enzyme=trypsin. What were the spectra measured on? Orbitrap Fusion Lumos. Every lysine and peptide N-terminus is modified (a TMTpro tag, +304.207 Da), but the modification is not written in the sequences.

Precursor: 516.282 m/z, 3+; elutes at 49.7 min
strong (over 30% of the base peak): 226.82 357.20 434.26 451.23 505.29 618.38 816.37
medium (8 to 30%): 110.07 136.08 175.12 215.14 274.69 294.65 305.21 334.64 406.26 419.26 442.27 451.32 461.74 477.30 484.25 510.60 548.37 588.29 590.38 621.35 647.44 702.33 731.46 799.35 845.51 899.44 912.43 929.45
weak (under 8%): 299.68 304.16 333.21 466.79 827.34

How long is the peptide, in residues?
Length: 10 residues.

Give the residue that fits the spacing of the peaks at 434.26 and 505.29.
The match is alanine (A): gap 71.03, residue mass 71.04.

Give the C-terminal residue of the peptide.
R, arginine.

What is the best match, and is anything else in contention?
EAIINNHFER
Match probability: 99%

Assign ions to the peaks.
y1	175.12
y2	304.16
y3	451.23
y4	588.29
y4(2+)	294.65
y5	702.33
y6	816.37
y7	929.45
b1	434.26
b2	505.29
b3	618.38
b4	731.46
b5	845.51
y6-NH3	799.35
y7-NH3	912.43
a1	406.26
a2	477.30
a3	590.38
precursor-NH3(3+)	510.60
immonium H	110.07
cleaved tag	305.21

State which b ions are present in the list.
b1, b2, b3, b4 and b5.